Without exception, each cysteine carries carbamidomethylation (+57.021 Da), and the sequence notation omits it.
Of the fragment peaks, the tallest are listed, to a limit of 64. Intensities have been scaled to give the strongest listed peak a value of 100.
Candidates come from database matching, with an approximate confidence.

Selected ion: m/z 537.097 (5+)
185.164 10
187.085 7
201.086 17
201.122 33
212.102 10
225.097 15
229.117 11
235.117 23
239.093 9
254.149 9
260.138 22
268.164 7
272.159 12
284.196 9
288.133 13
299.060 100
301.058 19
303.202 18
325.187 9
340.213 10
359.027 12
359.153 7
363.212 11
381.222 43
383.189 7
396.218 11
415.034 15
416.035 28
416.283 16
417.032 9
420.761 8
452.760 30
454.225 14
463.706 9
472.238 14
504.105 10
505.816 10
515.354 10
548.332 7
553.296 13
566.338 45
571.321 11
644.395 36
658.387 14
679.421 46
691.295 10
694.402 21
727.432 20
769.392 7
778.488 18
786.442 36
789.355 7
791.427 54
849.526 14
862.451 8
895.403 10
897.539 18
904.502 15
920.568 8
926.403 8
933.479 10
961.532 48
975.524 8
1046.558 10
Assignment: LGTAEVESALVSHPAVAEAAVIGKPHK
Probability: 90%
Modified residues: none
Calculated monoisotopic mass: 2680.4548 Da
Intensity explained: 27%
Backbone bonds with an ion: 9 of 26
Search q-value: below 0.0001
From protein: Acetate--CoA ligase (acsA, A0A0K2GF43)
Protein positions: 524-550
Taxon: Nitrospira moscoviensis
Precursor neutral mass: 2680.449 Da
Peak identities: 254.149 b3-H2O, 268.164 int PAV, 272.159 b3, 325.187 b4-H2O, 340.213 y6++, 359.153 int GTAE, 363.212 y3-H2O, 381.222 y3, 454.225 b5-H2O, 472.238 b5, 553.296 b6-H2O, 566.338 y5, 679.421 y6, 694.402 y14++, 778.488 y7, 849.526 y8, 920.568 y9
Probable second peptide in the scan: LGLM[Oxidation]EVLGVK, 2+, precursor 537.81. Ions: 284.196 b3, 303.202 y3, 416.283 y4, 515.354 y5, 644.395 y6, 791.427 y7, 961.532 y9

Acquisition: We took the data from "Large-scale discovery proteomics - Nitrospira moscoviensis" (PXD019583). Sample species: Nitrospira moscoviensis. Sample conditions: run type: fraction series; strain: M-1; genome: NZ_CP011801.1; material: cells; medium: NOB mineral salts medium with nitrite; setting: membrane bioreactor, steady state; extract: soluble protein fraction, high pH reversed-phase fractionated; fraction: high pH fraction 6. enzyme=trypsin. Run on Q Exactive.